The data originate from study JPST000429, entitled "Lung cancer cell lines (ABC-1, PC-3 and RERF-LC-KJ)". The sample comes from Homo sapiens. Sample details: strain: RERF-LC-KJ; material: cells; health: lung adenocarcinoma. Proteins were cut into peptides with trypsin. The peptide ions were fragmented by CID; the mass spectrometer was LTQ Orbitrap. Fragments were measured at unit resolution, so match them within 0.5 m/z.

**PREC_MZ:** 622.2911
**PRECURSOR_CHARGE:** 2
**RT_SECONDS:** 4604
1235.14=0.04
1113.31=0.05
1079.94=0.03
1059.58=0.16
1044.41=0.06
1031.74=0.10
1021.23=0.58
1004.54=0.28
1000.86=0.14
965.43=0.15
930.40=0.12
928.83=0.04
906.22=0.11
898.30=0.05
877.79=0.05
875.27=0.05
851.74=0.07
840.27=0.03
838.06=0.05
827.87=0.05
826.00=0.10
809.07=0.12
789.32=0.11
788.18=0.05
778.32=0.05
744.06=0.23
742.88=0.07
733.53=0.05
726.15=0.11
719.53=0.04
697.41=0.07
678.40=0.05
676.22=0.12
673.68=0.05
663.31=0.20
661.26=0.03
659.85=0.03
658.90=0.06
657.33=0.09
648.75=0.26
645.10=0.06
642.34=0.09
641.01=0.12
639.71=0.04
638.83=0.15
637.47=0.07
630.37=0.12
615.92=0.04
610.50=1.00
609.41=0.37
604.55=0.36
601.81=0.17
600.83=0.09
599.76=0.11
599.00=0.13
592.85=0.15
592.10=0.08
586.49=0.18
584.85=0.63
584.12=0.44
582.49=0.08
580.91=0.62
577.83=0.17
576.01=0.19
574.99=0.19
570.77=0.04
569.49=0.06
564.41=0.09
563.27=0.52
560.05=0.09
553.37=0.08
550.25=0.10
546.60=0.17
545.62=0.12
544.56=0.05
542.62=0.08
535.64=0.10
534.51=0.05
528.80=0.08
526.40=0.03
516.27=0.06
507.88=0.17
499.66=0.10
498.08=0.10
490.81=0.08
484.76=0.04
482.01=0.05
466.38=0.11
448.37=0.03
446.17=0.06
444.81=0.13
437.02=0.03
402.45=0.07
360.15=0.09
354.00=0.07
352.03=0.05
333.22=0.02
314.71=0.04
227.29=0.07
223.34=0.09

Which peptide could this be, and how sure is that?
LISWYDNEFG
ID confidence: 99%
Close rivals: n/a

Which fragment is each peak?
352.03 is y3+, 482.01 is b4-H2O+, 580.91 is y5+, 645.10 is b5-H2O+, 663.31 is b5+, 726.15 is y6-H2O+, 744.06 is y6+, 778.32 is b6+, 875.27 is b7-NH3+, 930.40 is y7+, 1021.23 is b8+, 1113.31 is y9-NH3+

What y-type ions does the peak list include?
y3, y5, y6 and y7.